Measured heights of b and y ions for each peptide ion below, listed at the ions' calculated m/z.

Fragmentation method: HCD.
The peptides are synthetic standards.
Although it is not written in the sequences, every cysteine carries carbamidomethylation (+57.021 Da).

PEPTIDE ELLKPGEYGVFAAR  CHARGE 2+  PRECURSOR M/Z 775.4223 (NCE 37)
m/z=175.119; relInt=10; label=y_1
m/z=243.134; relInt=29; label=b_2
m/z=246.156; relInt=1; label=y_2
m/z=317.193; relInt=2; label=y_3
m/z=356.218; relInt=1; label=b_3
m/z=464.262; relInt=3; label=y_4
m/z=533.769; relInt=4; label=y_10 2+
m/z=563.330; relInt=1; label=y_5
m/z=581.366; relInt=1; label=b_5
m/z=597.817; relInt=3; label=y_11 2+
m/z=620.352; relInt=5; label=y_6
m/z=783.415; relInt=12; label=y_7
m/z=912.457; relInt=3; label=y_8
m/z=969.479; relInt=10; label=y_9
m/z=1066.532; relInt=100; label=y_10
m/z=1194.627; relInt=7; label=y_11
m/z=1304.688; relInt=1; label=b_12
m/z=1307.711; relInt=2; label=y_12
m/z=1375.726; relInt=1; label=b_13

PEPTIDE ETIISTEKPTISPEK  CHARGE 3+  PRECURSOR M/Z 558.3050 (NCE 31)
m/z=147.113; relInt=13; label=y_1
m/z=187.108; relInt=2; label=y_3 2+
m/z=231.098; relInt=10; label=b_2
m/z=276.155; relInt=2; label=y_2
m/z=344.182; relInt=3; label=b_3
m/z=373.208; relInt=12; label=y_3
m/z=386.216; relInt=4; label=y_7 2+
m/z=450.263; relInt=7; label=y_8 2+
m/z=460.240; relInt=12; label=y_4
m/z=514.785; relInt=3; label=y_9 2+
m/z=565.309; relInt=19; label=y_10 2+
m/z=573.324; relInt=2; label=y_5
m/z=608.825; relInt=100; label=y_11 2+
m/z=665.367; relInt=43; label=y_12 2+
m/z=721.909; relInt=13; label=y_13 2+
m/z=771.425; relInt=34; label=y_7
m/z=772.432; relInt=16; label=y_14 2+
m/z=899.520; relInt=5; label=y_8
m/z=1028.562; relInt=2; label=y_9
m/z=1216.642; relInt=3; label=y_11

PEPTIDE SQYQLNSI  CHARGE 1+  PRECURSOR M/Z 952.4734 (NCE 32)
m/z=216.098; relInt=100; label=b_2
m/z=219.134; relInt=4; label=y_2
m/z=333.177; relInt=4; label=y_3
m/z=379.161; relInt=34; label=b_3
m/z=446.261; relInt=2; label=y_4
m/z=507.220; relInt=17; label=b_4
m/z=620.304; relInt=11; label=b_5